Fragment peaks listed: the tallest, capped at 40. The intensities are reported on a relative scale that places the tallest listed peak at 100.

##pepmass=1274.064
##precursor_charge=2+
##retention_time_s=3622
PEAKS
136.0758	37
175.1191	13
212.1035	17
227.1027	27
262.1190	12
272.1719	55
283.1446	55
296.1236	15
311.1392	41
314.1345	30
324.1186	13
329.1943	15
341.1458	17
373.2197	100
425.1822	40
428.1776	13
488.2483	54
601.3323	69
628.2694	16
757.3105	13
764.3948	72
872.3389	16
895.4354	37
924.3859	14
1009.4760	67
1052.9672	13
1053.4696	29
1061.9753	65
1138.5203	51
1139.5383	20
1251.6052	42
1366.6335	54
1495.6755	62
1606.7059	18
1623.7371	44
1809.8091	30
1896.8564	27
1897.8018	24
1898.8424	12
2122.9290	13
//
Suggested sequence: YFNPESWQEDLENMYLDTPR
ID confidence: 99%
Close rivals: none close
Modified residues: none
Formula: C114H159N27O38S
Theoretical neutral mass: 2546.1060 Da
Bond coverage: 17 of 19
Source protein: Platelet-derived growth factor D (PDGFD, Q9GZP0)
Stretches of unproven order: Y1-F2, P4-E5
Ions assigned: 373.2197 = y3; 764.3948 = y6; 601.3323 = y5; 1009.4760 = y8; 1061.9753 = y17²⁺; 1495.6755 = y12; 272.1719 = y2; 283.1446 = a2; 1366.6335 = y11; 488.2483 = y4; 1138.5203 = y9; 1623.7371 = y13; 1251.6052 = y10; 311.1392 = b2; 425.1822 = b3; 895.4354 = y7; 136.0758 = Imm-Y; 1809.8091 = y14; 314.1345 = int(PES); 1053.4696 = y17-NH3²⁺; 1896.8564 = y15; 227.1027 = int(PE); 1606.7059 = y13-NH3; 341.1458 = int(NPE); 212.1035 = int(NP); 628.2694 = int(PESWQ); 296.1236 = int(PES-H2O); 924.3859 = b7; 757.3105 = int(PESWQE); 1052.9672 = y17-H2O²⁺; 175.1191 = y1; 428.1776 = int(NPES); 2122.9290 = y17; 262.1190 = int(FN)

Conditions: Sample from Homo sapiens. Proteins were digested with trypsin. The spectra were recorded with HCD fragmentation.